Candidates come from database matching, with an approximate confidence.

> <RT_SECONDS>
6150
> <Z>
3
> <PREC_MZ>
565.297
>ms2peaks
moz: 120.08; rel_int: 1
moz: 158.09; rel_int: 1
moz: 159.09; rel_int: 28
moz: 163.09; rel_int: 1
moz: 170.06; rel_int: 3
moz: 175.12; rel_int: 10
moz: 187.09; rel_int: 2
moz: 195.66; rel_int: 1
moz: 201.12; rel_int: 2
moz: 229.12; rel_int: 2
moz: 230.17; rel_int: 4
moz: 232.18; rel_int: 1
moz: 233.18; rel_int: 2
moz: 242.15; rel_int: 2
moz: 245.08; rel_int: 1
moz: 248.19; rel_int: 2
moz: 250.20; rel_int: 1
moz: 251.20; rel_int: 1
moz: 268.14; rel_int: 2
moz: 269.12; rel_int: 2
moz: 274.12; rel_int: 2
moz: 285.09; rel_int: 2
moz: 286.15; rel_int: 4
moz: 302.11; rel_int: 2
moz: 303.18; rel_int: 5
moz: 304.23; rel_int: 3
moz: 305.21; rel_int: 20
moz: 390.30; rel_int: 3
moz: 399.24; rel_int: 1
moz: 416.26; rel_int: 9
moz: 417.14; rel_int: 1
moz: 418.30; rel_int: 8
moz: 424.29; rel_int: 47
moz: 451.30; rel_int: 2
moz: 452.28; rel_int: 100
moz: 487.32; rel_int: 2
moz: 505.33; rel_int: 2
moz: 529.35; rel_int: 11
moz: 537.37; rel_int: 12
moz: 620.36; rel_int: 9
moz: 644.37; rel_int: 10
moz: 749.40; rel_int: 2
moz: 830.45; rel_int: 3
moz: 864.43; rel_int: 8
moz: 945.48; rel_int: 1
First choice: [+304.2071]-ISDEDWDIIQR
P(correct): 99%
Next best: n/a
Calculated monoisotopic mass: 1692.8644 Da
Matched intensity: 41%
Backbone bonds with an ion: 10 of 10
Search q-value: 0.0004
Protein match: Peroxisomal multifunctional enzyme type 2 (Hsd17b4, P97852)
Location: 111-121
Order not fixed by the main ion series: none
What each peak is: 158.09 is y1-17, 159.09 is imm W, 175.12 is y1, 286.15 is y2-17, 303.18 is y2, 305.21 is cleaved tag, 390.30 is a1, 399.24 is y3-17, 416.26 is y3, 417.14 is int DWD, 418.30 is b1, 487.32 is b2-18, 505.33 is b2, 529.35 is y4, 620.36 is b3, 644.37 is y5, 749.40 is b4, 830.45 is y6, 864.43 is b5, 945.48 is y7

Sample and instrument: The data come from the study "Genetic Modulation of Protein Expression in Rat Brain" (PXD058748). The sample was obtained from Rattus norvegicus. Experimental condition: material: whole brain. The sample was digested using trypsin. Peptides were fragmented with HCD and the spectra were recorded on Orbitrap Fusion.